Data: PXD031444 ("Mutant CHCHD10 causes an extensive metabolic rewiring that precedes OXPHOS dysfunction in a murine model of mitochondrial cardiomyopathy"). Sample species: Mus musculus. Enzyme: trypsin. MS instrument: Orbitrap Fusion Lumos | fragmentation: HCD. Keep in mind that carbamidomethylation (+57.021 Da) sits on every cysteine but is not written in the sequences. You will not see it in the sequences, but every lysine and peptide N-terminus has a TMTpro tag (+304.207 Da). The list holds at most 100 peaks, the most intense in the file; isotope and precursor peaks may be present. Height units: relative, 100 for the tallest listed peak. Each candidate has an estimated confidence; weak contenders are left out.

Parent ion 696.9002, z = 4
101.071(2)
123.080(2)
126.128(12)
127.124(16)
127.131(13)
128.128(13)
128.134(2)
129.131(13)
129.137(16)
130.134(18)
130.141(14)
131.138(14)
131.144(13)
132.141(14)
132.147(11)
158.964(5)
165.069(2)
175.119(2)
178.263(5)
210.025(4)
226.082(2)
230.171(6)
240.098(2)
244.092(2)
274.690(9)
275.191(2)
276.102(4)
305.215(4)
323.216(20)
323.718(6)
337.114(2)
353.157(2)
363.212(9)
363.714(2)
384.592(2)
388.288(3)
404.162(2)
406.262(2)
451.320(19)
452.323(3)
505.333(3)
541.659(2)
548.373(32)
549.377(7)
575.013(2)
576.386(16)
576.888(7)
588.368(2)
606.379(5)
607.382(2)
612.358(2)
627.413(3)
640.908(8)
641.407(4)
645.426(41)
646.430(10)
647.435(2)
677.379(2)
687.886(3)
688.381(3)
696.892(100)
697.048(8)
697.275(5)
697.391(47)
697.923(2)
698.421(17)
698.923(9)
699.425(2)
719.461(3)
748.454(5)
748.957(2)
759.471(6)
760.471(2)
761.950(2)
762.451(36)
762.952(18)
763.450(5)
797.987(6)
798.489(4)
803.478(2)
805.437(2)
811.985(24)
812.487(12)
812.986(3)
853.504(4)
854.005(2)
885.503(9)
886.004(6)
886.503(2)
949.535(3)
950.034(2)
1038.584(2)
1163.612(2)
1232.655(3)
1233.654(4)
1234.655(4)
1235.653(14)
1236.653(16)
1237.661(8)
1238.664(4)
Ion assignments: 451.32 is y1 +K; 548.37 is y2 +P; 274.69 is y2 2+; 645.43 is y3 +P; 323.22 is y3 2+; 759.47 is y4 +N; 406.26 is b1 +T; 505.33 is b2 +V; 606.38 is b3 +T; 719.46 is b4 +I; 576.39 is b5 2+ +K; 640.91 is b6 2+ +E; 762.45 is b8 2+ +DQ; 811.99 is b9 2+ +V; 885.50 is b10 2+ +M[+15.9949]; 949.54 is b11 2+ +Q; 627.41 is y3-H2O; 588.37 is b3-H2O; 803.48 is b9-NH3 2+; 244.09 is int DQ; 276.10 is int M[+15.9949]Q; 404.16 is int M[+15.9949]QQ; 677.38 is int KED; 805.44 is int KEDQ; 101.07 is Imm-Q; 305.22 is cleaved tag; 126.13 is reporter; 127.12 is reporter; 127.13 is reporter; 128.13 is reporter; 128.13 is reporter; 129.13 is reporter; 129.14 is reporter; 130.13 is reporter; 130.14 is reporter; 131.14 is reporter; 131.14 is reporter; 132.14 is reporter; 132.15 is reporter; 275.19 is y2 2+ 13C; 323.72 is y3 2+ 13C; 452.32 is y1 13C; 549.38 is y2 13C; 576.89 is b5 2+ 13C; 607.38 is b3 13C; 641.41 is b6 2+ 13C; 646.43 is y3 13C; 647.44 is y3 13C2; 760.47 is y4 13C; 762.95 is b8 2+ 13C; 763.45 is b8 2+ 13C2; 812.49 is b9 2+ 13C; 812.99 is b9 2+ 13C2; 886.00 is b10 2+ 13C; 886.50 is b10 2+ 13C2; 950.03 is b11 2+ 13C
Interpretation: TVTIKEDQVM[+15.9949]QQNPPK
Match confidence: very high
Not ruled out: nothing close
Chemical formula: C103[13C]21H209N25[15N]6O37S | Precursor mass error: +1.6 ppm | Share of listed intensity explained: 61% | Protein: Myosin-6 (Myh6, Q02566) | Protein positions: 68-83 | Protein's organism: Mus musculus | Neutral mass: 2783.572 Da | Residues the ladder does not order: D7-Q8